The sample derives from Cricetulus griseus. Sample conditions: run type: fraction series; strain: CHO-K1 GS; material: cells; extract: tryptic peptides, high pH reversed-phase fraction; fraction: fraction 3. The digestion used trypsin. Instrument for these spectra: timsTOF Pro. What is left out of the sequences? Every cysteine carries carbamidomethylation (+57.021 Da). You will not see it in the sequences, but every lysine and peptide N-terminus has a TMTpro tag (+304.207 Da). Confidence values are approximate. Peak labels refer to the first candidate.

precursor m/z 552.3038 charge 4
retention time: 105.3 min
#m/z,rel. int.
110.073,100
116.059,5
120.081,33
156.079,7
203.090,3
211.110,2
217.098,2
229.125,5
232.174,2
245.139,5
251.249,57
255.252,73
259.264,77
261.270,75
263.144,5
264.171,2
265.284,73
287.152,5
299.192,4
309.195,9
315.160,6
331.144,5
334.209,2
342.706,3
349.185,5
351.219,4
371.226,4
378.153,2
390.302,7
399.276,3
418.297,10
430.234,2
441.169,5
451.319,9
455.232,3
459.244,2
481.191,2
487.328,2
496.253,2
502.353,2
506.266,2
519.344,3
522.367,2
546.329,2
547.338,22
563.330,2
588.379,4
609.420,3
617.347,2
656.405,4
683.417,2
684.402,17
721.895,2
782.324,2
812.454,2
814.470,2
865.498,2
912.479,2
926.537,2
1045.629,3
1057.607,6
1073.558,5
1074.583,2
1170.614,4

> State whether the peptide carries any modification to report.
No, nothing to report.

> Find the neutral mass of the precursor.
Mass (neutral) 2205.186 Da, computed as (m/z − 1.00728) × 4.

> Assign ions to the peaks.
immonium H 110.073, immonium F 120.081, b2 547.338, b3 684.402, b1 418.297, y1 451.319, a1 390.302, b6 1073.558, y2 588.379, a3 656.405, b3(2+) 342.706, a2 519.344, b4 812.454

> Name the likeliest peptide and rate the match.
1. LEHQFNIDSMVHK, 99%

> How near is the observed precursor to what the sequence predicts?
Calc. m/z 552.3038, error 0.0 ppm.

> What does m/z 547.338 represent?
mz=547.338; ion=b2; description=the first 2 residues (LE), charge 1+